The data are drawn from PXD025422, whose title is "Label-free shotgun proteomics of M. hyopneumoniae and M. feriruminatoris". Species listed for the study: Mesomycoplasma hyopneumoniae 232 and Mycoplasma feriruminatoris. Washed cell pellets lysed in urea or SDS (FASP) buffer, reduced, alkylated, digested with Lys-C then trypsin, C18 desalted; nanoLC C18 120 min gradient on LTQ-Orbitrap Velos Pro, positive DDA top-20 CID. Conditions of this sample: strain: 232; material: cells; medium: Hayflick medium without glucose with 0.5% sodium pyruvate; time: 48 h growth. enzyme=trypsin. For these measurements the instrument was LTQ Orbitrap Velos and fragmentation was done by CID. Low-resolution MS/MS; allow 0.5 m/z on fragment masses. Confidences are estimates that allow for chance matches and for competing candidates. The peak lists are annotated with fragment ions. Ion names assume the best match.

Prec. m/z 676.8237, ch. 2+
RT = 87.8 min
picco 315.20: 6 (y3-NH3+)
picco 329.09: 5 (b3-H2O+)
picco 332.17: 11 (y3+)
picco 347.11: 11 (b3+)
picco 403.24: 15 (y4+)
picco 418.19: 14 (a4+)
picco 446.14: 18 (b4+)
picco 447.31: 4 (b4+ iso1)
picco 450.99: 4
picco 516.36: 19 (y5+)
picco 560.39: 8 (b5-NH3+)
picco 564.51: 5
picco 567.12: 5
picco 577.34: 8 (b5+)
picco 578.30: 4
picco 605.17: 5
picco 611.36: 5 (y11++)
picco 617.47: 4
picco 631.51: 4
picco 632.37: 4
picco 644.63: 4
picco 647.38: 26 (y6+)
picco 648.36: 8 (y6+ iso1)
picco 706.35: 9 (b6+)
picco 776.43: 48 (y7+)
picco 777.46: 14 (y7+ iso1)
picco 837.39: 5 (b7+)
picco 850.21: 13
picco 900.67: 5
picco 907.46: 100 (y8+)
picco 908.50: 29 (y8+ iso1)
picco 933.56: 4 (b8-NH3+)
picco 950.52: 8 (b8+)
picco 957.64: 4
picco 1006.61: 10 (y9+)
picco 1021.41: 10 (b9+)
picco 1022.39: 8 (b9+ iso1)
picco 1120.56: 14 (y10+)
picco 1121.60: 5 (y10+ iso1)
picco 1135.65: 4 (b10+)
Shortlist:
1. MTNVMEMIANAK, 0.99
Modifications: none; Elemental formula: C55H97N15O18S3; Precursor mass error: +2.2 ppm; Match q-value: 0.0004; Source protein: ATP synthase gamma chain (atpG, Q601Z6); Protein positions: 20-31; Measured neutral mass: 1351.633 Da